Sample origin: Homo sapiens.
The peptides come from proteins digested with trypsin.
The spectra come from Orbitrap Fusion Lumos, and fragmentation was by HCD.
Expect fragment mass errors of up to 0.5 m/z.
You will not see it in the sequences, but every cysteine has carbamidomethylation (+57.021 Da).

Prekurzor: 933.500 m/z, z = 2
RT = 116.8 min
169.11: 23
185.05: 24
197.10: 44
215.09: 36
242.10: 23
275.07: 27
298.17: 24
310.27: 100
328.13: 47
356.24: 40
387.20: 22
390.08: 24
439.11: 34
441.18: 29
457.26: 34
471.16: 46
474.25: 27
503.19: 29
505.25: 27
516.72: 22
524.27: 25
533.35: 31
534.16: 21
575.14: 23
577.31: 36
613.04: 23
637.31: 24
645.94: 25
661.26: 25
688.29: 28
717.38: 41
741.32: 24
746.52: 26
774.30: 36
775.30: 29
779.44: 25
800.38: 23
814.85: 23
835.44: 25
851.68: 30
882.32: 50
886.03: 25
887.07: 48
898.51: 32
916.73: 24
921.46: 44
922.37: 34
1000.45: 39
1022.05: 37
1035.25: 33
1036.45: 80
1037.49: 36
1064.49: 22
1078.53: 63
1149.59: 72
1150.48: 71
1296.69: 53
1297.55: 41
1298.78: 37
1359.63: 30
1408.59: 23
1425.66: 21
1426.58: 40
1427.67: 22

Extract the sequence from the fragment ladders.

Precursor: m/z 933.500; charge: 2+; neutral mass: 1864.985 Da.

The y series goes from the C-terminus, and its starting value is water plus a proton (19.018):
y2 275.07: +256.05 = tentatively K/Q + K/Q
y4 533.35: +258.28 = tentatively E + E
y5 661.26: +127.91 = K/Q
y6 774.30: +113.04 = L/I
y7 921.46: +147.16 = F
y8 1036.45: +114.99 = D
y9 1149.59: +113.14 = L/I
y10 1296.69: +147.10 = F
y11 1425.66: +128.97 = E
Step from the last y ion to MH+: 440.33 = an unread stretch

b-ion ladder, read starting at the N-terminus, from a single proton (1.007):
b2 215.09: +214.08 = maybe D + V, or L/I + T; order not shown
b3 328.13: +113.04 = L/I
b4 441.18: +113.05 = L/I
b6 717.38: +276.20 = maybe E + F, or E + M(+15.99), or L/I + Y; order not shown

So far the sequence reads (214.08 Da)LLEFLDFL(K/Q)(258.28 Da)(256.05 Da), with masses in place of the unread parts. I and L are not distinguished.

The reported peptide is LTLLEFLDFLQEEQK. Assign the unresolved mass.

214.08 = LT (calculated 214.132)
258.28 = EE (calculated 258.085)
256.05 = QK (calculated 256.154)
The whole peptide comes to 1864.982 Da, against 1864.985 measured.

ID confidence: secure
Fragment ions: 197.10 = b2-H2O; 215.09 = b2; 275.07 = y2; 310.27 = b3-H2O; 328.13 = b3; 387.20 = y3-NH3; 441.18 = b4; 533.35 = y4; 661.26 = y5; 717.38 = b6; 774.30 = y6; 921.46 = y7; 1036.45 = y8; 1037.49 = y8 M+1; 1149.59 = y9; 1296.69 = y10; 1297.55 = y10 M+1; 1408.59 = y11-NH3; 1425.66 = y11